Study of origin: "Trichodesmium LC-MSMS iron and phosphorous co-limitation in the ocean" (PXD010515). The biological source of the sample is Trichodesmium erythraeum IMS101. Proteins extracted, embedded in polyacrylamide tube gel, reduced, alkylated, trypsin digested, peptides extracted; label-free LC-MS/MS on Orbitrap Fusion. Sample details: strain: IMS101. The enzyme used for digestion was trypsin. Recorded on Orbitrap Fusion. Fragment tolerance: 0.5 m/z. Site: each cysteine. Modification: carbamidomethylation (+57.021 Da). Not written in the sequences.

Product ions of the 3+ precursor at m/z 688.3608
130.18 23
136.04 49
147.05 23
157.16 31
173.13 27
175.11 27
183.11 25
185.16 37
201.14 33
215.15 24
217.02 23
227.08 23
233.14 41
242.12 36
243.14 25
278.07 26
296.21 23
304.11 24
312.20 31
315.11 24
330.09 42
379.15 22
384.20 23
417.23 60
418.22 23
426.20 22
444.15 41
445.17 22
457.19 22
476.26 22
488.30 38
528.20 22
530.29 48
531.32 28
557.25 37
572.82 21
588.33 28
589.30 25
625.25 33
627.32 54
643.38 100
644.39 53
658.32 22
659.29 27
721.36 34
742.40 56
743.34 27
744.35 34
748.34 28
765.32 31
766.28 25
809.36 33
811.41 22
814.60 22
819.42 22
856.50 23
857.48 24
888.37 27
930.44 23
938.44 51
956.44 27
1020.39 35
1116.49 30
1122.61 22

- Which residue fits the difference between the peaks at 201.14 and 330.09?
  Spacing 128.95 -> glutamate (E), residue mass 129.04.

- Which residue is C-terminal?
  Lysine, written K.

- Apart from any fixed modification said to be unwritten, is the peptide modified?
  None.

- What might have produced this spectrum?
  * LSELNPSSTDYNVLLAQAK (very strong)

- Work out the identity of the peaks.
  136.04 = Imm-Y, 147.05 = y1, 173.13 = a2, 183.11 = b2-H2O, 201.14 = b2, 330.09 = b3, 417.23 = y4, 418.22 = y4 13C, 530.29 = y5, 557.25 = b5, 643.38 = y6, 644.39 = y6 13C, 742.40 = y7, 743.34 = y7 13C, 811.41 = y15^2+ or b8-NH3, 856.50 = y8